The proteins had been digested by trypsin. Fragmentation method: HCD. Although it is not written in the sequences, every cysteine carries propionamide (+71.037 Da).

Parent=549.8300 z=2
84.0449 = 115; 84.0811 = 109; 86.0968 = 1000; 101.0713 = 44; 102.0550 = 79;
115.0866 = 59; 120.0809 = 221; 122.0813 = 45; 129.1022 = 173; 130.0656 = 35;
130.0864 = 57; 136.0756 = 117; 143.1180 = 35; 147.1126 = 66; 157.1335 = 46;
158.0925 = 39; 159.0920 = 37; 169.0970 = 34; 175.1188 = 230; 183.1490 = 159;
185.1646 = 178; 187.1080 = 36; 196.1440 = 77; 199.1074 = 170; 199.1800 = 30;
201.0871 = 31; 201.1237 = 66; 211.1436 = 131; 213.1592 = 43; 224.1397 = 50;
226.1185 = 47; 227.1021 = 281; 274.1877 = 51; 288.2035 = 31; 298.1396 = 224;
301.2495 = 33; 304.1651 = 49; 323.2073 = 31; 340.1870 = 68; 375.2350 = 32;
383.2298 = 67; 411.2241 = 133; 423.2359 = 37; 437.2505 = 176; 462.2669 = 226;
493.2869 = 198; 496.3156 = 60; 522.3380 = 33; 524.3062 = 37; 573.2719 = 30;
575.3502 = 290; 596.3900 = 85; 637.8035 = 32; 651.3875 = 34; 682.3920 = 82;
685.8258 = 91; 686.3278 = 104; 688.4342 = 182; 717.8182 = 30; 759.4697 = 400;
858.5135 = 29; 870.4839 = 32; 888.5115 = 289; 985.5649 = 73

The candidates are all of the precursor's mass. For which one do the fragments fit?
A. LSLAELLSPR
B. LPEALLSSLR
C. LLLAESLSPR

Answer: B
b and y ions matched to peaks: 4 for A, 14 for B and 3 for C.

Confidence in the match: 99%
Peak assignments: 175.12 (y1), 288.20 (y2), 375.24 (y3), 462.27 (y4), 575.35 (y5), 688.43 (y6), 759.47 (y7), 888.51 (y8), 985.56 (y9), 493.29 (y9²⁺), 211.14 (b2), 340.19 (b3), 411.22 (b4), 524.31 (b5), 158.09 (y1-NH3), 183.15 (a2), 383.23 (a4), 496.32 (a5), 199.11 (internal PE-CO), 201.09 (internal EA), 201.12 (internal LS), 227.10 (internal PE), 298.14 (internal PEA), 84.04 (E-H2O immonium), 86.10 (L/I immonium), 102.06 (E immonium)